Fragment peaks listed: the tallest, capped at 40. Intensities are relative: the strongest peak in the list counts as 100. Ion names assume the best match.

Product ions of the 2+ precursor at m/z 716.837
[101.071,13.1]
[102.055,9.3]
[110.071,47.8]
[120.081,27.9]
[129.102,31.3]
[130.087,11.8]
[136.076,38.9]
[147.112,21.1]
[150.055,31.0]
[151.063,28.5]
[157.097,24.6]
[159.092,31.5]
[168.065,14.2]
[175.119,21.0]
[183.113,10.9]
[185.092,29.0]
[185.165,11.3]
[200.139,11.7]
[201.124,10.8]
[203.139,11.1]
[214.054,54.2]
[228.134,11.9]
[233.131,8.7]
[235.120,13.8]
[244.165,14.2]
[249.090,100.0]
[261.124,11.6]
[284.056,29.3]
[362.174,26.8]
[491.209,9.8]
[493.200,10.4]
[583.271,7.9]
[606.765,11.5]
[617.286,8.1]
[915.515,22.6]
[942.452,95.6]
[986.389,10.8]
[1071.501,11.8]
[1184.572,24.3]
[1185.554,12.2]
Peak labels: none
Proposed peptide: not identified

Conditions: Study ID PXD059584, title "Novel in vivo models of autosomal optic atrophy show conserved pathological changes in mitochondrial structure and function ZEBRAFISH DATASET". Taxon: Danio rerio. Digestion protease: trypsin. Mass spectrometer: Q Exactive. Processing: isotope clusters collapsed and converted to charge 1; other peaks left as measured.